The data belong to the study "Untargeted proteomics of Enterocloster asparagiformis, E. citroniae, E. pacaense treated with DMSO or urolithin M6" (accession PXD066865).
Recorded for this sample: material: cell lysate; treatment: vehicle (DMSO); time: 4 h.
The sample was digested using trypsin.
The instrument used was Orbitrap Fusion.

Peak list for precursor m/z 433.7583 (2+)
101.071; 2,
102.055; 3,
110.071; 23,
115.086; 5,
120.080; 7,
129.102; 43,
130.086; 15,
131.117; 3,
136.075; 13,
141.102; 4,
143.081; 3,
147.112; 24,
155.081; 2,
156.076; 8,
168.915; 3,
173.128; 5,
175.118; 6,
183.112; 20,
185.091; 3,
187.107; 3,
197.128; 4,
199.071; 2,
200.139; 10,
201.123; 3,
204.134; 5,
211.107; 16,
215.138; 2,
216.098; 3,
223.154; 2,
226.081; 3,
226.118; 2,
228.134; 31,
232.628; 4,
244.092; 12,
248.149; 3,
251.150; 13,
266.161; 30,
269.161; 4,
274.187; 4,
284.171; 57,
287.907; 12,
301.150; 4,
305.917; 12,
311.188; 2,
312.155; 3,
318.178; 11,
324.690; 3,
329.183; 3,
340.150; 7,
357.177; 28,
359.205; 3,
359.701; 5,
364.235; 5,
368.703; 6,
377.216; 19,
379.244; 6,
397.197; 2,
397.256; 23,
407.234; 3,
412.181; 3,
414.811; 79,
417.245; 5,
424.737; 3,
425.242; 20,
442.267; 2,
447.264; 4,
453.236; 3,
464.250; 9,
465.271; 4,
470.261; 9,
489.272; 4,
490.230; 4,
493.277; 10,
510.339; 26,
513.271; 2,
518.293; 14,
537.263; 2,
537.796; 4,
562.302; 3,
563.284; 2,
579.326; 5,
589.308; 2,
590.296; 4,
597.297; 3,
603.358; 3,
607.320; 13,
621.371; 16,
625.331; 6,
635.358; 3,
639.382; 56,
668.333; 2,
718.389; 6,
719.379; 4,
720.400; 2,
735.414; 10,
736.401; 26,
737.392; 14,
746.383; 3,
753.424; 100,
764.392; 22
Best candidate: INELLHK - 99%
Modified residues: none
Elemental formula: C39H67N11O11
Calculated monoisotopic mass: 865.5022 Da
Precursor error: -0.1 ppm
Matched intensity: 62%
Backbone bonds with an ion: 6 of 6
Protein match: DUF4366 domain-containing protein (WMQ36_16530, A0ABV1D858)
Position in protein: 29-35
Organism: Enterocloster hominis
Order not shown by the fragments: none
Explained peaks:
753.424 y6
284.171 y2
639.382 y5
129.102 y1-H2O
228.134 b2
266.161 y2-H2O
357.177 b3
736.401 y6-NH3
510.339 y4
147.112 y1
110.071 H immonium
397.256 y3
425.242 precursor-NH3 2+
377.216 y6 2+
211.107 b2-NH3
621.371 y5-H2O
130.086 y1-NH3
251.150 internal-LH
244.092 internal-NE
735.414 y6-H2O
493.277 internal-ELLH
200.139 a2
470.261 b4
340.150 b3-NH3
379.244 y3-H2O
368.703 y6-NH3 2+
364.235 internal-LLH
102.055 E immonium
453.236 b4-NH3
216.098 internal-NE-CO
329.183 a3
226.081 internal-NE-H2O
311.188 y5-H2O 2+
720.400 b6
223.154 internal-LH-CO
442.267 a4